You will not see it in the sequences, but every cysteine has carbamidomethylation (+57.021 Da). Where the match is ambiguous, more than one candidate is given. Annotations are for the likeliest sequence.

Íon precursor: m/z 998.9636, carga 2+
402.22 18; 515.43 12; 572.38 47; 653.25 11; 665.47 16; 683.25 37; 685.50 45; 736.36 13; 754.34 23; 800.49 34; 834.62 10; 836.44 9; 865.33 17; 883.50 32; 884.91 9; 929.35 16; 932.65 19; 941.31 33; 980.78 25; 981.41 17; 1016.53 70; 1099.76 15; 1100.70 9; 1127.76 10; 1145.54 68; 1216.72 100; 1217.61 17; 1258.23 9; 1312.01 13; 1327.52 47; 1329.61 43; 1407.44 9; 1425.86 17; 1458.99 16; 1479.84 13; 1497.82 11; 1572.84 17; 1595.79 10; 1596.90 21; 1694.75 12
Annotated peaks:
- 402.22: y3 +VQR
- 515.43: y4 +L
- 572.38: y5 +G
- 685.50: y6 +L
- 800.49: y7 +D
- 1016.53: y9 +SE
- 1145.54: y10 +E
- 1216.72: y11 +A
- 1329.61: y12 +L
- 665.47: y12^2+
- 1572.84: y14 +NE
- 836.44: y15^2+ +V
- 981.41: b9
- 1595.79: b15
- 1694.75: b16 +V
- 683.25: b7-98
- 754.34: b8-98
- 883.50: b9-98
- 1327.52: b13-98
- 1497.82: b15-98
- 1596.90: b16-98
- 1217.61: y11 13C
Candidate: T[+79.9663]GSVNELAESEDLGLVQR
Estimated confidence: leaning, 65%
Lower-ranked matches: TGS[+79.9663]VNELAESEDLGLVQR - doubtful, 35%
The doubt is over which residue is modified.

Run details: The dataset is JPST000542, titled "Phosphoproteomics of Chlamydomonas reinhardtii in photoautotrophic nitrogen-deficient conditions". Peptides were produced with trypsin as the protease. The spectra were recorded on LTQ Orbitrap. Low-resolution MS/MS; allow 0.5 m/z on fragment masses.